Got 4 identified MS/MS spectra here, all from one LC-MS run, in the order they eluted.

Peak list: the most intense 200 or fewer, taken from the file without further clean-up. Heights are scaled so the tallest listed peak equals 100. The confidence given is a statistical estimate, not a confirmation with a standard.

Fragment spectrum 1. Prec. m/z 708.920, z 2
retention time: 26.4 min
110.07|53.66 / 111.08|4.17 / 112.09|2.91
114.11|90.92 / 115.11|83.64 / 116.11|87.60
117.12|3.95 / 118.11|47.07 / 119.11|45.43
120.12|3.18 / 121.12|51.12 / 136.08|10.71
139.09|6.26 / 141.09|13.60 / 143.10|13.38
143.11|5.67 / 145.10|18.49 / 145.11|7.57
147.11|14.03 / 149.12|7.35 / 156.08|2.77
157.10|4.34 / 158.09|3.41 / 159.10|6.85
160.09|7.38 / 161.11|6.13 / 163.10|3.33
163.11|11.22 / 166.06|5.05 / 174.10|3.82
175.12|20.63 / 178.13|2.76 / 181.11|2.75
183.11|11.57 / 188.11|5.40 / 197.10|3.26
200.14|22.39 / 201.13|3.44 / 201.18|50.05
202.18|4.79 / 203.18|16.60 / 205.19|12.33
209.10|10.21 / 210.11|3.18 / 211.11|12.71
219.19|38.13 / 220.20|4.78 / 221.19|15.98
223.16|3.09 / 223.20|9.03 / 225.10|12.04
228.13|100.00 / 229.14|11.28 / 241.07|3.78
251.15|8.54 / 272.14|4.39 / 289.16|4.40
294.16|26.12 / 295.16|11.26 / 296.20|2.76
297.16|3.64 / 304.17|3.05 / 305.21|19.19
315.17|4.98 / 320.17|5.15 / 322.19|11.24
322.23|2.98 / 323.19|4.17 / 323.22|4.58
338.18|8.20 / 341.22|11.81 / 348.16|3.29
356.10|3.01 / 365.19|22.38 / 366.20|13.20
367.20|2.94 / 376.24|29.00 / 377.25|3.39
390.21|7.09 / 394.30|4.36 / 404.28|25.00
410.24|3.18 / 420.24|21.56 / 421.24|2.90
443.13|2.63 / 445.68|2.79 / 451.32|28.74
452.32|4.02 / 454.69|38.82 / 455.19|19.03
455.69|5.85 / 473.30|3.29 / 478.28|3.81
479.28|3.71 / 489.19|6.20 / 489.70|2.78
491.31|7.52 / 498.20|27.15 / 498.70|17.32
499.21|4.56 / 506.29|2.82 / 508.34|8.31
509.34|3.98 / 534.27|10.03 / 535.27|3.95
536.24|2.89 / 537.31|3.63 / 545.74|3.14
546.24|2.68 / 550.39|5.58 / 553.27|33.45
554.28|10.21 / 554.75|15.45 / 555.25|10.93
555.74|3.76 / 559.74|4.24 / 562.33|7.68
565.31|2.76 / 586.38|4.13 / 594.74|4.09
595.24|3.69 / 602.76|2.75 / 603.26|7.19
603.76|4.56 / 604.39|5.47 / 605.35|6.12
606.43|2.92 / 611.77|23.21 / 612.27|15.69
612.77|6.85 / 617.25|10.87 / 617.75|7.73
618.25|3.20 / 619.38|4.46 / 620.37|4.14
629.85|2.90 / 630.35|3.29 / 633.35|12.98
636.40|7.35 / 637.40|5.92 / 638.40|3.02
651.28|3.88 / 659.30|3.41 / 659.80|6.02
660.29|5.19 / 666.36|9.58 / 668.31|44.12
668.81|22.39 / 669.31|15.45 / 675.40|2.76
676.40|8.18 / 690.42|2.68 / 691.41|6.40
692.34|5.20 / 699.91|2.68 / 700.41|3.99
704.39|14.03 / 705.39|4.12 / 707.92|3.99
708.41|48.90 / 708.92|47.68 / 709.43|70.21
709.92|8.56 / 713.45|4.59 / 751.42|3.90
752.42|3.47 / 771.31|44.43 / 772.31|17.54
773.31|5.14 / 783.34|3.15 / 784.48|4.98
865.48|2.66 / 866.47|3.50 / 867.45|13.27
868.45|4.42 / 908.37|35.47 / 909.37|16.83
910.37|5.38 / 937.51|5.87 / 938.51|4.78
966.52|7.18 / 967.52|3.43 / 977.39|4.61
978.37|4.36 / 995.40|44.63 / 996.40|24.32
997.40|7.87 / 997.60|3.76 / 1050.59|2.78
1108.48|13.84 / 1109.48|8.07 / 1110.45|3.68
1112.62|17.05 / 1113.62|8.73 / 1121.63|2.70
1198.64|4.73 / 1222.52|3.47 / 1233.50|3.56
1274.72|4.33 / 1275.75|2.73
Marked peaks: reporter ion = 114.11; reporter ion = 115.11; reporter ion = 116.11; reporter ion = 117.12; reporter ion = 118.11; reporter ion = 119.11; reporter ion = 120.12; reporter ion = 121.12; Y immonium = 136.08; b1+ = 420.24; b1+ isotope = 421.24; y1+ = 451.32; y1+ isotope = 452.32; a2+ = 506.29; y2+ = 550.39; a3+ = 605.35; b3+ = 633.35; precursor-H2O++ = 699.91; precursor-NH3++ = 700.41; b4+ = 704.39; b4+ isotope = 705.39; precursor++ = 708.92; y3+ = 713.45; y4+ = 784.48; b5+ = 867.45; b5+ isotope = 868.45; b6+ = 966.52; b6+ isotope = 967.52; y6+ = 997.60
Best match: [iTRAQ8plex]-DNVAYVK[iTRAQ8plex] - 90%

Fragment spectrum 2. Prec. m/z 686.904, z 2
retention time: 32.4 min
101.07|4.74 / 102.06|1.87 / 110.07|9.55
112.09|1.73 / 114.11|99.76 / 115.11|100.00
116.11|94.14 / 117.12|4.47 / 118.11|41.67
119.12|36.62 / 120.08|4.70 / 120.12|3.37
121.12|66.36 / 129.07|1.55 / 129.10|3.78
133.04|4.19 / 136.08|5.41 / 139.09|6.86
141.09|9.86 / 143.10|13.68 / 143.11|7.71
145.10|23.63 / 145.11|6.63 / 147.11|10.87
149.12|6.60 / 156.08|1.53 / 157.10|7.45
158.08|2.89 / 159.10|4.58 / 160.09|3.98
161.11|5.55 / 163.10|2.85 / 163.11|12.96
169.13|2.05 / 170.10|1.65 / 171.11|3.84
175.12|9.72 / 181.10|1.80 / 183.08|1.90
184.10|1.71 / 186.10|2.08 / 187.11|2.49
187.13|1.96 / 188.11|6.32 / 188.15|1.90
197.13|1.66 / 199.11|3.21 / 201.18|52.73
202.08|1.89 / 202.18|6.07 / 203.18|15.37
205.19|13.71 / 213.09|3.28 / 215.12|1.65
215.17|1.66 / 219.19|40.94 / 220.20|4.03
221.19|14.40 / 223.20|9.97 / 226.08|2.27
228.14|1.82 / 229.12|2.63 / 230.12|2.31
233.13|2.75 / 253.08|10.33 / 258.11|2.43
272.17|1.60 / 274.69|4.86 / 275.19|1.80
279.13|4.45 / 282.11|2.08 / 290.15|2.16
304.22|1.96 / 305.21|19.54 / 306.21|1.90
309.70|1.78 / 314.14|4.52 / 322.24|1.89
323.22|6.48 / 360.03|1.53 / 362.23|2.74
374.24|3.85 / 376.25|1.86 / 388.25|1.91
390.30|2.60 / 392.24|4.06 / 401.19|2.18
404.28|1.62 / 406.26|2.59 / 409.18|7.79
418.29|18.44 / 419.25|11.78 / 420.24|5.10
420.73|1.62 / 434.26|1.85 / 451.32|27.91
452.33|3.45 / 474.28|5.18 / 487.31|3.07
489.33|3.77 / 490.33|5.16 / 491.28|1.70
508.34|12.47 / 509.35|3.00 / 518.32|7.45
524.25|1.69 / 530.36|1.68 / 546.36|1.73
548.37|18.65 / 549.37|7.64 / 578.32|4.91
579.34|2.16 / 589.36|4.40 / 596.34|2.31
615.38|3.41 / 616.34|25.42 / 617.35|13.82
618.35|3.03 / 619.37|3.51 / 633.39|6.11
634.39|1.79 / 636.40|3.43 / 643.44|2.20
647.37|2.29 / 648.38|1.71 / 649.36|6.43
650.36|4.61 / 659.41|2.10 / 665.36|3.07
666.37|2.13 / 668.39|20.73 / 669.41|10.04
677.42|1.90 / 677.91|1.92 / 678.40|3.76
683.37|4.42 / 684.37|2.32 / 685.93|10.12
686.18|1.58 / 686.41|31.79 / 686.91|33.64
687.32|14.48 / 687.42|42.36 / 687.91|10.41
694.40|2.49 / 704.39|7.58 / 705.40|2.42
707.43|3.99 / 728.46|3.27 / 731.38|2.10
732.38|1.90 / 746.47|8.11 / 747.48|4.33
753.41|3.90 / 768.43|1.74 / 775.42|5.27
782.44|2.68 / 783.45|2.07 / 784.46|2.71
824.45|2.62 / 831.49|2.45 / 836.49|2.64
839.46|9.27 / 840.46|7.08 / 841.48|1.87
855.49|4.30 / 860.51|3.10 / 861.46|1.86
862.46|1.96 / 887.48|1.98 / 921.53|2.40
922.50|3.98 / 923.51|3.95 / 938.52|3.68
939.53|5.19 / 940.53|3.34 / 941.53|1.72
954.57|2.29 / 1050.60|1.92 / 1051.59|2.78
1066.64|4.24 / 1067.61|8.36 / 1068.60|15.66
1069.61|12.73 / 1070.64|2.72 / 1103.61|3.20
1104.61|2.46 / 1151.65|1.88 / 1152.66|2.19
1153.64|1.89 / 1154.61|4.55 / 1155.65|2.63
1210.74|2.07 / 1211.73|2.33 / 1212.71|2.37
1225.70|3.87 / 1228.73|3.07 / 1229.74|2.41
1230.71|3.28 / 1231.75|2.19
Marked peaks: reporter ion = 114.11; reporter ion = 115.11; reporter ion = 116.11; reporter ion = 117.12; reporter ion = 118.11; reporter ion = 119.12; reporter ion = 120.12; reporter ion = 121.12; b1+ = 419.25; y1+ = 451.32; a2+ = 490.33; b2+ = 518.32; b3+ = 589.36; y3+ = 669.41; precursor-H2O++ = 677.91; precursor-NH3++ = 678.40; precursor++ = 686.91; b4+ = 704.39; b5+ = 775.42; y4+ = 784.46; y5+ = 855.49; b6+ = 922.50; b6+ isotope = 923.51; y6+ = 954.57
Best match: [iTRAQ8plex]-NVADAFK[iTRAQ8plex] - 90%

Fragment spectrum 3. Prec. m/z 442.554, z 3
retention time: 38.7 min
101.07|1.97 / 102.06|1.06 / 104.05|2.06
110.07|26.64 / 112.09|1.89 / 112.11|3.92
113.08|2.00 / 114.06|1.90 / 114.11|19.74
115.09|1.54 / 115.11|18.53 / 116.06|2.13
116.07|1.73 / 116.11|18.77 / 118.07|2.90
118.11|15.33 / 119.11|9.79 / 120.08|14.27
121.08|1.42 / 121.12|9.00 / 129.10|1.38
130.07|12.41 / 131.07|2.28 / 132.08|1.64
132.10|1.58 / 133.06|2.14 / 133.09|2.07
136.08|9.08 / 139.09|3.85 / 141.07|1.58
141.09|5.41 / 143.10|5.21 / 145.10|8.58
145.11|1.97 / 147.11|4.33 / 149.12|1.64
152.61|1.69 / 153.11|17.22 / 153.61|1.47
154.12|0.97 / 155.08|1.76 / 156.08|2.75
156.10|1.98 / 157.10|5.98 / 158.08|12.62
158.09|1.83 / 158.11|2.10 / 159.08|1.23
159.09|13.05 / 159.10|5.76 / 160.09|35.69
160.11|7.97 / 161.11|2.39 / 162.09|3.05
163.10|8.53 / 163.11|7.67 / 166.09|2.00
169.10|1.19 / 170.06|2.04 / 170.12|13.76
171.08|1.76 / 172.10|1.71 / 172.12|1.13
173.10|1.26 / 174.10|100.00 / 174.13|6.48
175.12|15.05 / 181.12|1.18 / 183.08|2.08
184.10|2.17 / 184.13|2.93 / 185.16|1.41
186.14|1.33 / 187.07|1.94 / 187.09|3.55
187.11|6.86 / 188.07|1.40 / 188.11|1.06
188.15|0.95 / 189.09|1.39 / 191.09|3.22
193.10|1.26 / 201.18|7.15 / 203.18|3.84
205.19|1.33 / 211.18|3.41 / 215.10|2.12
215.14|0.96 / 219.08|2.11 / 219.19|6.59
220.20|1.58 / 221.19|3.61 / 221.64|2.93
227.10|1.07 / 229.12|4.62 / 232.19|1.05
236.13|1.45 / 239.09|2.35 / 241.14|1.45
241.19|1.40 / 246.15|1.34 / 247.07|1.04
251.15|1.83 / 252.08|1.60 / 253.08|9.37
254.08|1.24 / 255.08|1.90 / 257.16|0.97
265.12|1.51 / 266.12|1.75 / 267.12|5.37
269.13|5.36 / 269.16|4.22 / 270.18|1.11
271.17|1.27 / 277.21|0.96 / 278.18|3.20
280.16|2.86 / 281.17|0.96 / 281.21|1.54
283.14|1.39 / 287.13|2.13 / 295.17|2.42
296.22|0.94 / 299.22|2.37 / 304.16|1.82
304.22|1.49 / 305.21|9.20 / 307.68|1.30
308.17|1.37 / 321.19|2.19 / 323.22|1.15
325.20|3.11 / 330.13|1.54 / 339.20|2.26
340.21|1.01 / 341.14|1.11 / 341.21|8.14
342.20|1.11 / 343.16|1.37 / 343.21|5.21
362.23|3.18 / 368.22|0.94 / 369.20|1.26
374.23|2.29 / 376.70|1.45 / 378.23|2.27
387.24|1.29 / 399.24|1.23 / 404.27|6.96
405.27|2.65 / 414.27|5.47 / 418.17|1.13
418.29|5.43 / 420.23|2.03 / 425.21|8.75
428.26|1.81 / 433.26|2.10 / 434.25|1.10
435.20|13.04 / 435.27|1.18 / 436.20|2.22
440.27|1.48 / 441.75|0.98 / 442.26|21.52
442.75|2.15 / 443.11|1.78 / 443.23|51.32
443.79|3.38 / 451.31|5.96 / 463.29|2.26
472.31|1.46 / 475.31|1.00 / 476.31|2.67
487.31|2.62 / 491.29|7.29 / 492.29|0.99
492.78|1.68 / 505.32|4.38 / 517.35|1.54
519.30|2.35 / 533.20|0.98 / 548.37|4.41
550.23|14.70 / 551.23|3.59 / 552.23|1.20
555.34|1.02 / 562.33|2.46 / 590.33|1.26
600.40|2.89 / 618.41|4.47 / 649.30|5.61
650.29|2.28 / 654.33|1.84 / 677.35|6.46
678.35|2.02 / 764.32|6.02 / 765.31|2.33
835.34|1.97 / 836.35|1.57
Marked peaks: E immonium = 102.06; M immonium = 104.05; R-NH3 immonium = 112.09; reporter ion = 114.11; reporter ion = 115.11; reporter ion = 116.11; reporter ion = 118.11; reporter ion = 119.11; reporter ion = 121.12; y1-NH3+ = 158.09; W immonium = 159.09; y1+ = 175.12; y2-NH3+ = 287.13; y2+ = 304.16; y3-NH3+ = 418.17; y3+ = 435.20; b1+ = 491.29; b1+ isotope = 492.29; y4-NH3+ = 533.20; y4+ = 550.23; y4+ isotope = 551.23; b2+ = 562.33; y5+ = 649.30; b3+ = 677.35; y6+ = 764.32
Best match: [iTRAQ8plex]-WADVDMER - 90%

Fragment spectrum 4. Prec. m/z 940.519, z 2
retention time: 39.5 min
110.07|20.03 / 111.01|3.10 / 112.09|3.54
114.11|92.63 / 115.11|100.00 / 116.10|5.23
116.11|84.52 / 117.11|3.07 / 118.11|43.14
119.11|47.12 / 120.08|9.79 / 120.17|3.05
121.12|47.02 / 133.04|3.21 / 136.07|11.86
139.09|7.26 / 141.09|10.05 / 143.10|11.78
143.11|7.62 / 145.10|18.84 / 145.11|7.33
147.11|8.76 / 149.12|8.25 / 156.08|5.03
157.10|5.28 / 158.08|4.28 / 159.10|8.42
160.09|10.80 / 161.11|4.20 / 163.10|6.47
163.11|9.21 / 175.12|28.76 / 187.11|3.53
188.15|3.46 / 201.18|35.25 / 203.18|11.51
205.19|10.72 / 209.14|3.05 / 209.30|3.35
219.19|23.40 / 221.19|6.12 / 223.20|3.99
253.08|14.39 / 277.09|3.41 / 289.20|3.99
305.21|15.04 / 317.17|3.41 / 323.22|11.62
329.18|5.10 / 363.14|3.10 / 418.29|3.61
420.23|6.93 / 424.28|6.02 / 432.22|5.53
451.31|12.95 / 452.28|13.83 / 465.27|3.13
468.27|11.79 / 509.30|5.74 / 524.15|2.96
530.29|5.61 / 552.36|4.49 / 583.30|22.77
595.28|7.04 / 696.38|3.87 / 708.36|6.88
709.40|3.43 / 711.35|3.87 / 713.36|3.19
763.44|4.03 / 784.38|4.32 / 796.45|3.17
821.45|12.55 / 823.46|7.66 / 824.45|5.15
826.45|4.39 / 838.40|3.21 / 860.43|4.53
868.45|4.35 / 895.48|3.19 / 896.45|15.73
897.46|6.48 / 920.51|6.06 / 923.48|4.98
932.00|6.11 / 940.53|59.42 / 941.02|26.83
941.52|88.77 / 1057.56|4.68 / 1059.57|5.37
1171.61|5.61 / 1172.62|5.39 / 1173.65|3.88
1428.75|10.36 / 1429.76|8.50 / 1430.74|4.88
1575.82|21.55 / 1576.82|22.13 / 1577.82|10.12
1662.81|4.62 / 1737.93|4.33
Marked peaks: H immonium = 110.07; R-NH3 immonium = 112.09; reporter ion = 114.11; reporter ion = 115.11; reporter ion = 116.10; reporter ion = 116.11; reporter ion = 117.11; reporter ion = 118.11; reporter ion = 119.11; reporter ion = 121.12; Y immonium = 136.07; y1+ = 175.12; tag ion = 305.21; a1+ = 424.28; y3+ = 432.22; b1+ = 452.28; b2+ = 509.30; b7++ = 530.29; y4+ = 595.28; y5+ = 708.36; b4+ = 709.40; y6+ = 821.45; b5+ = 823.46; y7+ = 920.51; precursor-NH3++ = 932.00; y8+ = 1057.56; b7+ = 1059.57; y9+ = 1171.61; y9+ isotope = 1172.62; y12+ = 1428.75; y12+ isotope = 1429.76
Best match: [iTRAQ8plex]-FGTVNHVIIYQER - 99%

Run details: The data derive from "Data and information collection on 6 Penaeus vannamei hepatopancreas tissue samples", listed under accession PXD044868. Sample origin: Penaeus vannamei. Sample details: material: hepatopancreas; treatment: white spot syndrome virus infection; time: 12 h post infection. The peptides result from digestion with trypsin. Note that the instrument was Q Exactive HF.